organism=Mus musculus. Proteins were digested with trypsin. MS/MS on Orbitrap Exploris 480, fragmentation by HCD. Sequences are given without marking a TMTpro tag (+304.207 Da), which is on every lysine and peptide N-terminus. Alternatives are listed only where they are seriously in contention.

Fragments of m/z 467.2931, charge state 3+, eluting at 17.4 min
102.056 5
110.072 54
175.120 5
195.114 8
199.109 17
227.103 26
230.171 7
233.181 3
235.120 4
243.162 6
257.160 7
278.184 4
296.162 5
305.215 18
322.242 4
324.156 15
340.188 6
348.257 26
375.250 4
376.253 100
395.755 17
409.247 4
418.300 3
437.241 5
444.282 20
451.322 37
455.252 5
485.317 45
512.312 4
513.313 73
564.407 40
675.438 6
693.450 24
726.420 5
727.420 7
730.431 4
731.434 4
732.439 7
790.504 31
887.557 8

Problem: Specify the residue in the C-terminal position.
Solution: Residue: lysine (K).

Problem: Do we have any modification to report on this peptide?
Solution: Modifications to report: none.

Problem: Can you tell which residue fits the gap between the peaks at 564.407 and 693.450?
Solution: Observed 129.043, residue mass 129.043, matched to glutamate (E).

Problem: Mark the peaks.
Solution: 451.322 is y(1) +K | 564.407 is y(2) +L | 693.450 is y(3) +E | 790.504 is y(4) +P | 395.755 is y(4)^2 | 887.557 is y(5) +P | 444.282 is y(5)^2 | 376.253 is b(1) +A | 513.313 is b(2) +H | 257.160 is b(2)^2 | 675.438 is y(3)-18 | 348.257 is a(1) | 485.317 is a(2) | 195.114 is internal-PP | 199.109 is internal-PE-28 | 227.103 is internal-PE | 235.120 is internal-HP | 324.156 is internal-PPE | 340.188 is internal-PEL | 437.241 is internal-PPEL | 102.056 is imm. E | 110.072 is imm. H | 305.215 is intact tag

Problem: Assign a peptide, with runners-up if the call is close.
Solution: AHPPELK - high, 99%

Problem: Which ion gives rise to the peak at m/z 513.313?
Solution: The peak at m/z 513.313 comes from b(2), that is, the first 2 residues (AH), charge 1+.

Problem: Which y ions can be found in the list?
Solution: y1, y2, y3, y4 and y5.